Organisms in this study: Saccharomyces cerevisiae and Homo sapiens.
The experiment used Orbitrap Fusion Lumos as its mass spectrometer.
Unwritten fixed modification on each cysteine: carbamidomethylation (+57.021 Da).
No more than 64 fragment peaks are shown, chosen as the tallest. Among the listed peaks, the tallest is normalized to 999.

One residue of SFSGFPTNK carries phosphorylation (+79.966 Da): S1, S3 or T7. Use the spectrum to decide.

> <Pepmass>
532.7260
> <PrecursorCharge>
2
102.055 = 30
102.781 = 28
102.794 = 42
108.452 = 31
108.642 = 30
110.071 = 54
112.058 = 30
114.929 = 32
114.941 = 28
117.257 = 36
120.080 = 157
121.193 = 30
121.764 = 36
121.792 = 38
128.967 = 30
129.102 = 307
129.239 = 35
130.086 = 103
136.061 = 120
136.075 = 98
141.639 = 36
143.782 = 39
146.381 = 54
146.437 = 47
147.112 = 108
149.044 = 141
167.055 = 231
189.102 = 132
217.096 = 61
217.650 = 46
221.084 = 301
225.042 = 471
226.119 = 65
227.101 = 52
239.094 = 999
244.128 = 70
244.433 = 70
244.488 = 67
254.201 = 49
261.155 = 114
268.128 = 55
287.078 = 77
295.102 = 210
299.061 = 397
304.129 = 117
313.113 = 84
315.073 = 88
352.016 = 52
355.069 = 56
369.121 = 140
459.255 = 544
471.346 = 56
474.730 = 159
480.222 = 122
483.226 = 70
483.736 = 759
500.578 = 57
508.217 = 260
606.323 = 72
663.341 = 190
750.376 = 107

With the modification at S1, the peptide reads S[Phospho]FSGFPTNK. The evidence from b2+ at 315.073 and y7+ at 750.376 fits S1 and not S3. Checked against y4+ at 459.255, y6+ at 663.341 and y7+ at 750.376: S1 fits, no fit for T7.

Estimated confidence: almost certain, 99%
Fragment annotation:
120.080 → immonium F
129.102 → y1-H2O+
130.086 → y1-NH3+
147.112 → y1+
217.096 → b2-H3PO4+
244.128 → y2-NH3+
261.155 → y2+
287.078 → a2+
304.129 → b3-H3PO4+
315.073 → b2+
459.255 → y4+
483.736 → parent-H3PO4++
508.217 → b5-H3PO4+
606.323 → y5+
663.341 → y6+
750.376 → y7+